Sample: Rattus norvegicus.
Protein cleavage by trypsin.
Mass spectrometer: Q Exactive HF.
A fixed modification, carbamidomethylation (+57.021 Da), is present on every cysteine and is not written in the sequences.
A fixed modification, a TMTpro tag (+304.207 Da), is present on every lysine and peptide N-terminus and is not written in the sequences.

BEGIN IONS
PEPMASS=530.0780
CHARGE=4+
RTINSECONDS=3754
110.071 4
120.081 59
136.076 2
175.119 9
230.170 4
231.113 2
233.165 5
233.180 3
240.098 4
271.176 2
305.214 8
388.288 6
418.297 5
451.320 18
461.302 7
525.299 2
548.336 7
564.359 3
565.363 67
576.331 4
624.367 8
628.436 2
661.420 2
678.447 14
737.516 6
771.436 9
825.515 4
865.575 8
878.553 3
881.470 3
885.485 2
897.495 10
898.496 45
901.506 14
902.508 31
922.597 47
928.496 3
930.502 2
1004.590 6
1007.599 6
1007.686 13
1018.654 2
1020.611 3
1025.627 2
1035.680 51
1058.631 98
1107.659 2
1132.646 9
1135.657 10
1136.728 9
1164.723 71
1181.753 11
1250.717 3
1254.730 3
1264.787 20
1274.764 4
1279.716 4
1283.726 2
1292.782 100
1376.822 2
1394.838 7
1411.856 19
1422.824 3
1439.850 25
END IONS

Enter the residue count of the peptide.
Peptide length = 10 residues.

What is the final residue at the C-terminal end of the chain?
Lysine, symbol K.

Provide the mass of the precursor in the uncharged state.
2116.283 Da. Working: subtract the proton mass 1.00728 from the m/z, then multiply by 4.

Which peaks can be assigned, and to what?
[(451.320, "y1"), (565.363, "y2"), (678.447, "y3"), (825.515, "y4"), (737.516, "b1"), (865.575, "b2"), (922.597, "b3"), (1035.680, "b4"), (1164.723, "b5"), (1292.782, "b6"), (1439.850, "b7"), (548.336, "y2-NH3"), (661.420, "y3-NH3"), (1018.654, "b4-NH3"), (1274.764, "b6-H2O"), (1422.824, "b7-NH3"), (1007.686, "a4"), (1136.728, "a5"), (1264.787, "a6"), (1411.856, "a7"), (120.081, "immonium F"), (305.214, "intact tag")]

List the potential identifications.
KQGLEQFINK, probability 99%

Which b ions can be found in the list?
b1, b2, b3, b4, b5, b6 and b7.